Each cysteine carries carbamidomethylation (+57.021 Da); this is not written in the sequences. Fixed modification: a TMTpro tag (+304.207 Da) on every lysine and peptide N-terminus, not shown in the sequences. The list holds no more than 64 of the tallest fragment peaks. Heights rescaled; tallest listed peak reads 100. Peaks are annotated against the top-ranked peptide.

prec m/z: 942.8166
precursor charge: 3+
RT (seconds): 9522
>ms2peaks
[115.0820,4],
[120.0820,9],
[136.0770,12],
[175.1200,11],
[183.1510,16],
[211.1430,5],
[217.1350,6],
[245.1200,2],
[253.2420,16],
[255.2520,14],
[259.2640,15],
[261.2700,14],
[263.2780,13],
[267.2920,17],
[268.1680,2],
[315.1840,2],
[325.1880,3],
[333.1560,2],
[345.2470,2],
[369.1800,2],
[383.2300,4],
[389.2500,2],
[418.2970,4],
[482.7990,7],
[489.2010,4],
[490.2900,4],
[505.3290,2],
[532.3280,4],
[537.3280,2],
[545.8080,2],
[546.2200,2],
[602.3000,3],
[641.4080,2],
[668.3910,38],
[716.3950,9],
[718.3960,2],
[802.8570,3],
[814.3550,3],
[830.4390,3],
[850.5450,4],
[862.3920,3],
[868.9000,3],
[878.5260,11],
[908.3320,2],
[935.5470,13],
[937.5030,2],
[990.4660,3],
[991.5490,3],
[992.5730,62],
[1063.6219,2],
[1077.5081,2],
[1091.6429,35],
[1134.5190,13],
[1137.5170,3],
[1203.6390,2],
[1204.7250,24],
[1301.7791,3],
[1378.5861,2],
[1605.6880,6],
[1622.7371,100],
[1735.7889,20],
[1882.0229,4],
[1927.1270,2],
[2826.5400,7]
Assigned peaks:
- y1, 175.1200
- y3, 389.2500
- y4, 490.2900
- y6, 716.3950
- y7, 830.4390
- y8, 990.4660
- y9, 1077.5081
- y10, 1134.5190
- y12, 1378.5861
- y15, 1735.7889
- b1, 418.2970
- b2, 505.3290
- b3, 668.3910
- b5, 878.5260
- b6, 935.5470
- b7, 992.5730
- b8, 1091.6429
- b9, 1204.7250
- b10, 1301.7791
- y14-NH3, 1605.6880
- y14-H2O++, 802.8570
- internal PL-CO, 183.1510
- internal PL, 211.1430
- internal PLGG, 325.1880
- internal PFDE, 489.2010
- internal PFDEG, 546.2200
- imm(F), 120.0820
- imm(Y), 136.0770
Peptide call: LSYPLGGVLPFDEGSCNPETLTR
Probability: 0.99
Other possibilities: nothing close
Modifications: only the fixed ones; Chemical formula: C119[13C]7H197N29[15N]2O40S; Theoretical neutral mass: 2825.4230 Da; Precursor mass error: +1.7 ppm; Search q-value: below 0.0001; Organism: Cricetulus griseus; Neutral mass: 2825.428 Da

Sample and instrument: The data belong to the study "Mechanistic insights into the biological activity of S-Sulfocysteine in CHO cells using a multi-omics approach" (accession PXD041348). The origin of the sample is Cricetulus griseus. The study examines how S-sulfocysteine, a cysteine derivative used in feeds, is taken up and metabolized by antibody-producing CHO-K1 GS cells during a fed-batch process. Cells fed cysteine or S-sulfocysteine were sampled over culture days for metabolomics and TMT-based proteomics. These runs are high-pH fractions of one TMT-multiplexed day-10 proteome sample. Sample details: run type: fraction series; strain: CHO-K1 GS; material: cells; extract: tryptic peptides, high pH reversed-phase fraction; fraction: fraction 3. The peptides result from digestion with trypsin. The instrument was timsTOF Pro.